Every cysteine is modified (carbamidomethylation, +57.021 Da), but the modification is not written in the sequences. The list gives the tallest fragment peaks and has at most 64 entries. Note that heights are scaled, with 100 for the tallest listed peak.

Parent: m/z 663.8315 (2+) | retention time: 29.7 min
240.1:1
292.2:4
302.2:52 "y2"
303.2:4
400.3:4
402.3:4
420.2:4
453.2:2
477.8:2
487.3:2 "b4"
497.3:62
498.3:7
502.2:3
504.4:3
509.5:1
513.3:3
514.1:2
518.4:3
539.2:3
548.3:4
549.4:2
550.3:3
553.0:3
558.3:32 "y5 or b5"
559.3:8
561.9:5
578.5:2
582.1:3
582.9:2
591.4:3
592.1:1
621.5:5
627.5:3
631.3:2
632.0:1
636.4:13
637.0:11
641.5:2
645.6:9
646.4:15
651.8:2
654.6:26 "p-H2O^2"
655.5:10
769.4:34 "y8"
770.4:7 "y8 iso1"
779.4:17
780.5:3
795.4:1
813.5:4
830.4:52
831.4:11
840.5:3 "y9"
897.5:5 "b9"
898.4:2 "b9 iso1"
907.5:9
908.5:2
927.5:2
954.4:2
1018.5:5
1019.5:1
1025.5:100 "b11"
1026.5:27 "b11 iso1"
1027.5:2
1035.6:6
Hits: {"RTQTAPGGQGAPW": "confident, 99%"}
Molecular formula: C57H87N19O18; Calculated mass: 1325.6476 Da; Share of listed intensity explained: 46%; Bonds covered: 4 of 12; Protein: Roundabout homolog 4 (ROBO4, Q8WZ75); Precursor neutral mass: 1325.648 Da; Stretches of unproven order: R1-T4, P6-Q9, G10-A11, P12-W13

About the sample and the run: Material from Homo sapiens was analysed. Sample details: method: Orbitrap Fusion Lumos, chymotrypsin digest, CID. The digesting enzyme was chymotrypsin. Ion dissociation was performed by CID. The fragment scans are low resolution (about ±0.5 m/z).